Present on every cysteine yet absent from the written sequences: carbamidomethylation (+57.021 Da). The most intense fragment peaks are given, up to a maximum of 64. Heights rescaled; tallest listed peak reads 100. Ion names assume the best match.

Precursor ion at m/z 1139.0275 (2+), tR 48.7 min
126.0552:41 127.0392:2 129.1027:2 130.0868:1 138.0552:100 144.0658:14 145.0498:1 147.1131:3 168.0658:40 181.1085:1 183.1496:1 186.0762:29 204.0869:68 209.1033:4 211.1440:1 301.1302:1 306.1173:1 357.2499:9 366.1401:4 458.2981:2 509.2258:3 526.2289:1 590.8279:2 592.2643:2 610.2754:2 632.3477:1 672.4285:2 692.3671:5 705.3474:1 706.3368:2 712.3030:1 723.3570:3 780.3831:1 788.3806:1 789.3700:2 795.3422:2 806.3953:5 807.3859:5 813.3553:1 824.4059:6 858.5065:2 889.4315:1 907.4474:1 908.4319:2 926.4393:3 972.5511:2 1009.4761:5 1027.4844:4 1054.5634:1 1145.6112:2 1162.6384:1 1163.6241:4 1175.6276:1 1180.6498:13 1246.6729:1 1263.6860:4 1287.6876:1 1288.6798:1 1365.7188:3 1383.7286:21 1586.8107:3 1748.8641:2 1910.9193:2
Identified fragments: 147.1131: y1 +K, 357.2499: y3 +PL, 458.2981: y4 +T, 672.4285: y6 +TL, 858.5065: y7 +W, 972.5511: y8 +N, 209.1033: b2 +HA, 509.2258: b4 +NW, 610.2754: b5 +T, 723.3570: b6 +L, 824.4059: b7 +T, 129.1027: y1-H2O, 130.0868: y1-NH3, 306.1173: b3-NH3, 592.2643: b5-H2O, 705.3474: b6-H2O, 706.3368: b6-NH3, 806.3953: b7-H2O, 807.3859: b7-NH3, 181.1085: a2, 138.0552: HexNAc fragment oxonium, 144.0658: HexNAc fragment oxonium, 168.0658: HexNAc-2H2O oxonium, 186.0762: HexNAc-H2O oxonium, 204.0869: HexNAc oxonium, 366.1401: HexHexNAc oxonium, 590.8279: Y0++, 692.3671: Y1++, 1180.6498: Y0, 1383.7286: Y1, 1586.8107: Y2, 1748.8641: Y3, 1910.9193: Y4, 183.1496: PL-CO internal, 211.1440: PL internal, 301.1302: NW internal
Proposed sequence: HAN[Glycan:HexNAc3Hex3]WTLTPLK picked at isotope +1, probability 90%
Theoretical neutral mass: 2275.0366 Da; Intensity explained: 80%; Backbone bonds with an ion: 7 of 9; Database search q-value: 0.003; Neutral mass: 2276.040 Da (M+1 peak); Stretches of unproven order: H1-A2, P8-L9

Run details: Digestion enzyme: trypsin. The instrument in this experiment was Q Exactive; ions were fragmented by HCD.